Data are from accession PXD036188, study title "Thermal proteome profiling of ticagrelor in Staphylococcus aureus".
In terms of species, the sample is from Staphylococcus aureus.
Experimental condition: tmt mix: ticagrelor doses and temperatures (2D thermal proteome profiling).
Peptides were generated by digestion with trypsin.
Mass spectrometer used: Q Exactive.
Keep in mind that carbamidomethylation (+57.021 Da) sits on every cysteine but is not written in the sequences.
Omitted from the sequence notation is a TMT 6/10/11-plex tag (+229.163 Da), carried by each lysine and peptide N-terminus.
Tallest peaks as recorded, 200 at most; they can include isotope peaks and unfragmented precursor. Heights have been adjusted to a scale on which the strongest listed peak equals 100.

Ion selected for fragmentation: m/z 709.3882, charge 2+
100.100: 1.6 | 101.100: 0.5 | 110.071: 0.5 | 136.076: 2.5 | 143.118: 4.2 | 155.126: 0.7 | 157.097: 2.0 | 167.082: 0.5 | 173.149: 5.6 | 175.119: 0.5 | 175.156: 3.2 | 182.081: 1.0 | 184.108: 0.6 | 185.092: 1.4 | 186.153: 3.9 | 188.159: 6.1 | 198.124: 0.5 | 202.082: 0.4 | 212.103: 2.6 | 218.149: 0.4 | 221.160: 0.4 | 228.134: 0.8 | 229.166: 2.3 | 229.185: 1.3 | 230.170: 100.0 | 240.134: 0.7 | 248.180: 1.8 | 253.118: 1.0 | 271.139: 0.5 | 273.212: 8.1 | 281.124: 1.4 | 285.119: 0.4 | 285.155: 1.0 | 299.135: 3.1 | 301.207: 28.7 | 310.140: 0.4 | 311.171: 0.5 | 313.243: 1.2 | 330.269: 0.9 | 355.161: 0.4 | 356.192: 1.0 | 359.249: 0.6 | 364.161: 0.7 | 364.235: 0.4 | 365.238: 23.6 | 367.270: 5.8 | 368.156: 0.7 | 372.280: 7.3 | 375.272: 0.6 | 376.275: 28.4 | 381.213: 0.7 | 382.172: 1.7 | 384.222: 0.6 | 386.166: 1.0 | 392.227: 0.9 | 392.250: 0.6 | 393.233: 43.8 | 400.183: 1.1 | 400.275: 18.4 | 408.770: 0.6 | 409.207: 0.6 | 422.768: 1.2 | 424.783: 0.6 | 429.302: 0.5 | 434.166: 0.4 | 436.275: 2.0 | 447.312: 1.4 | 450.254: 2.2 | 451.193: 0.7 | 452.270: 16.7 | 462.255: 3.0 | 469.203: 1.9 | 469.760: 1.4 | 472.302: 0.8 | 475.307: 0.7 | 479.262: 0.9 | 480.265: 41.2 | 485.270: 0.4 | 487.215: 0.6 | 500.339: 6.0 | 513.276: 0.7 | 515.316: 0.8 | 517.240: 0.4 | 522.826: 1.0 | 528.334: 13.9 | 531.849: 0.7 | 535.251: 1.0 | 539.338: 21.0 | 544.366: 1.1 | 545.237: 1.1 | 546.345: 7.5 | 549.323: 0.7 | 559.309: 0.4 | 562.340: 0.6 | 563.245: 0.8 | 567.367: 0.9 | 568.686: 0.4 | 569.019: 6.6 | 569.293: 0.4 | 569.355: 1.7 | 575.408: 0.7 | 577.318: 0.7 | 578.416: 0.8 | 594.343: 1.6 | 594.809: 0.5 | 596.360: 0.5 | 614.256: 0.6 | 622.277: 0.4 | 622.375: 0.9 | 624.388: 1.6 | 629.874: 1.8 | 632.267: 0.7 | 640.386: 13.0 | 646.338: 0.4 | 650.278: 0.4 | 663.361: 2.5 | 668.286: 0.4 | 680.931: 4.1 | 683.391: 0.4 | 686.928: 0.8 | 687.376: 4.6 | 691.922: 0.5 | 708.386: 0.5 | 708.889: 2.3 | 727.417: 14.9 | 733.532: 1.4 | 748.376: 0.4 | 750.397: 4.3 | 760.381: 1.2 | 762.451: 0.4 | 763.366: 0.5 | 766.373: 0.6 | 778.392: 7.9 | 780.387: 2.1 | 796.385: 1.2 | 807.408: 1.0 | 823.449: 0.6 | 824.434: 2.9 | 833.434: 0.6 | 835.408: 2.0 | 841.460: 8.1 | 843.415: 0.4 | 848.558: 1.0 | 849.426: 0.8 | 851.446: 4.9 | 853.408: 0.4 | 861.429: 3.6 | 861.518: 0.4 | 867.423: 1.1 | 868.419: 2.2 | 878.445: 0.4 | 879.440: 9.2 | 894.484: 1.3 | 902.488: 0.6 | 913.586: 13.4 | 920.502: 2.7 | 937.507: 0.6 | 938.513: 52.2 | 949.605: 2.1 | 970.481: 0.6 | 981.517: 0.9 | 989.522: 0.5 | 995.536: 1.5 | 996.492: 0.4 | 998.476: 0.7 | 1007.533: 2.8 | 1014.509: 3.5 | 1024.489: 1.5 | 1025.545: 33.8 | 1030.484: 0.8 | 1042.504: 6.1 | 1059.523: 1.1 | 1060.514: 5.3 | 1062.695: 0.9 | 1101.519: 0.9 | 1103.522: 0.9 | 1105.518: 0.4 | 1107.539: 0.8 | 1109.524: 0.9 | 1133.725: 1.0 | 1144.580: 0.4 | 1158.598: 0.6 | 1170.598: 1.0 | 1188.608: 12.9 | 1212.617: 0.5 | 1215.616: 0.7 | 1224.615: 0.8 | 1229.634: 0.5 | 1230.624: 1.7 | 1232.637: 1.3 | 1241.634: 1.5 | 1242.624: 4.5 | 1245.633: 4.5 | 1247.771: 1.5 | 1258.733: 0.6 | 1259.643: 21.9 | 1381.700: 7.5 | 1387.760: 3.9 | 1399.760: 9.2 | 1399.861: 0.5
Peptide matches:
- YSPNSTYK [high, 99%]
PTMs: only the fixed ones
Monoisotopic mass: 1416.7655 Da
Mass error: -2.6 ppm
Bond coverage: 7 of 7
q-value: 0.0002
Neutral mass: 1416.762 Da
Order not fixed by the main ion series: none
Peaks accounted for: tag ion = 230.170; y6 = 938.513; b1 = 393.233; b2 = 480.265; y7 = 1025.545; y1 = 376.275; a1 = 365.238; y2 = 539.338; a2 = 452.270; y4 = 727.417; y3 = 640.386; b6 = 879.440; y5 = 841.460; b5 = 778.392; b7 = 1042.504; a6 = 851.446; a5 = 750.397; b6-H2O = 861.429; a7 = 1014.509; int(SPN) = 299.135; b2-H2O = 462.255; y5-NH3 = 824.434; y7-H2O = 1007.533; y6-H2O = 920.502; int(PN) = 212.103; imm(Y) = 136.076; int(SP-CO) = 157.097; b7-H2O = 1024.489; y6++ = 469.760; int(SP) = 185.092; int(SPN-H2O) = 281.124; b5-H2O = 760.381; int(PNST) = 400.183; int(SPNS) = 386.166; y3-H2O = 622.375; int(PNSTY) = 563.245; b3 = 577.318; y7++ = 513.276; a3 = 549.323; y5-H2O = 823.449; int(PN-CO) = 184.108; y1-NH3 = 359.249; int(SP-H2O) = 167.082; b3-H2O = 559.309; int(NS) = 202.082